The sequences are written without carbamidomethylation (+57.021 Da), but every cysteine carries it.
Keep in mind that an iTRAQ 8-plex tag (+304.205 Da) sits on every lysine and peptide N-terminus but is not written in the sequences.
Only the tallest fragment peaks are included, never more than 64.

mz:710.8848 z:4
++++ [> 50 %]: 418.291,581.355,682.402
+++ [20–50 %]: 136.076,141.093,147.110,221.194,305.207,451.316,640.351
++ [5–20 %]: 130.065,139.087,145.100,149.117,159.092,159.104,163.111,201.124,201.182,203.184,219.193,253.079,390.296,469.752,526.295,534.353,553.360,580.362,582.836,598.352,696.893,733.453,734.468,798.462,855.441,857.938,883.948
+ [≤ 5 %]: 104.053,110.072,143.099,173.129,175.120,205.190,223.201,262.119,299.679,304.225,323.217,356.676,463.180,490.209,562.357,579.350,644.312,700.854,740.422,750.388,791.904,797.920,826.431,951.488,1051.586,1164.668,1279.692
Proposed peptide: RADYQLIDISDDGYLSLM(+15.99)K 0.90
PTMs: oxidation on M18
Elemental formula: C111[13C]14H202N30[15N]2O40S
Mass error: +7.5 ppm
Intensity explained: 27%
Cleavages seen: 11 of 18
Protein: Eukaryotic translation initiation factor 5A (C7M84_016357, M9WSX9)
Residues: 88-106
Organism: Penaeus vannamei
Observed mass: 2839.510 Da
Interpreted peaks: y1 +K = 451.316 | y2 +M(+15.99) = 598.352 | y2(2+) = 299.679 | y4 +SL = 798.462 | b5(2+) = 469.752 | b6 +L = 1051.586 | b6(2+) = 526.295 | b7 +I = 1164.668 | b7(2+) = 582.836 | b8 +D = 1279.692 | b8(2+) = 640.351 | b9(2+) +I = 696.893 | b11(2+) +SD = 797.920 | b12(2+) +D = 855.441 | b13(2+) +G = 883.948 | y2-64 = 534.353 | y4-64 = 734.468 | imm(M) = 104.053 | imm(Y) = 136.076

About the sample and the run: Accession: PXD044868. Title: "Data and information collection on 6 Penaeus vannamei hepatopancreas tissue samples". The sample derives from Penaeus vannamei. Sample details: material: hepatopancreas; treatment: white spot syndrome virus infection; time: 12 h post infection. Proteins were proteolysed with trypsin. Acquisition was done on Q Exactive HF.